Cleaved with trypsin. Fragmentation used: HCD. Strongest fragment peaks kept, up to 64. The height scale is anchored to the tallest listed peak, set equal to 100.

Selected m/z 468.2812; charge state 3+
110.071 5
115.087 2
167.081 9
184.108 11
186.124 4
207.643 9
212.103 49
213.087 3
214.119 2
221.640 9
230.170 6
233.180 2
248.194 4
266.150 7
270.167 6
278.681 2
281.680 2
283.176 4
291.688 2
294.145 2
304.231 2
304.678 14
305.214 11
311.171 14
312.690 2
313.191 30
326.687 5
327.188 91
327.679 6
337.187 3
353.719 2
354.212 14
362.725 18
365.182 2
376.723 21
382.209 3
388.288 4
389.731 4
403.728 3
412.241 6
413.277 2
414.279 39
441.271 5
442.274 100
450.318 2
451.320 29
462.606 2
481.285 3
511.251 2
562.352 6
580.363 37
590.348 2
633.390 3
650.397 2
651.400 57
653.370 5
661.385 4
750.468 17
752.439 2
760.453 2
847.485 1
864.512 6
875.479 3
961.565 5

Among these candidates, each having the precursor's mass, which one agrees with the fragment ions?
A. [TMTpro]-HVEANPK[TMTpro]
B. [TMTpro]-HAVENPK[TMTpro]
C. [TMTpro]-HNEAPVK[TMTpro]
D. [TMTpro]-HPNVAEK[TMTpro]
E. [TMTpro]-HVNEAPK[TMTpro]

It's D: [TMTpro]-HPNVAEK[TMTpro]. Count of matched b and y ions: 5 for A, 5 for B, 5 for C, 15 for D and 5 for E.

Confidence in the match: secure
Labelled peaks:
  451.32 y1
  580.36 y2
  651.40 y3
  750.47 y4
  864.51 y5
  961.57 y6
  481.29 y6++
  442.27 b1
  221.64 b1++
  270.17 b2++
  653.37 b3
  327.19 b3++
  752.44 b4
  376.72 b4++
  412.24 b5++
  562.35 y2-H2O
  281.68 y2-H2O++
  633.39 y3-H2O
  847.49 y5-NH3
  403.73 b5-NH3++
  414.28 a1
  462.61 prec-NH3+++
  184.11 int. PN-CO
  186.12 int. NV-CO
  212.10 int. PN
  214.12 int. NV
  311.17 int. PNV
  382.21 int. PNVA
  511.25 int. PNVAE
  110.07 imm. H
  305.21 cleaved tag